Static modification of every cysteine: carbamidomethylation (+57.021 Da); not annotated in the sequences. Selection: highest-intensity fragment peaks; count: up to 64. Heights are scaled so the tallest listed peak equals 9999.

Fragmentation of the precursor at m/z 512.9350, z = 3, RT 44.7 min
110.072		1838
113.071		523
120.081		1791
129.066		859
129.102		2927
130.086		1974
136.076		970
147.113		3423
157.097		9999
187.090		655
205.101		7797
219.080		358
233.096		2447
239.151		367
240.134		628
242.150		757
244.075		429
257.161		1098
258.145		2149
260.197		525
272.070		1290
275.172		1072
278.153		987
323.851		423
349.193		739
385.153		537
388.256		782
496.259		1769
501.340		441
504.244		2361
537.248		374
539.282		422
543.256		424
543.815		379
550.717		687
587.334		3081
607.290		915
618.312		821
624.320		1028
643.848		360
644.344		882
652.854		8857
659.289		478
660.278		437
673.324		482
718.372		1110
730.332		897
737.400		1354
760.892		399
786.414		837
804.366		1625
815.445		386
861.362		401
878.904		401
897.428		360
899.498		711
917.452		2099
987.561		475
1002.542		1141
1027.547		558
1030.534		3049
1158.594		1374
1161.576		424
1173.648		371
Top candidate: TMMSVSRNELLQK, probability 99%
Mods: none; Theoretical neutral mass: 1535.7800 Da; Precursor error: +2.1 ppm; Matched intensity: 44%; Bonds covered: 9 of 12; Protein match: Nuclear nucleic acid-binding protein C1D (C1D, Q13901); Residues: 34-46; Species: Homo sapiens; Order not shown by the fragments: S6-E9
Fragment matches: {"y1-H2O": 129.102, "y1-NH3": 130.086, "y1": 147.113, "a2": 205.101, "b2": 233.096, "y2-H2O": 257.161, "y2-NH3": 258.145, "y2": 275.172, "y3": 388.256, "y4": 501.340, "y9^2": 543.815, "y10^2": 587.334, "y11-H2O^2": 643.848, "y11-NH3^2": 644.344, "y11^2": 652.854, "y12^2": 718.372, "y8": 987.561}

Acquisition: The sample was obtained from Homo sapiens. Sample conditions: strain: U2OS; treatment: hydroxyurea; time: 24 h; extract: His10-SUMO-2 conjugate purification (denaturing). Proteins were cut into peptides with trypsin. Fragmented using HCD.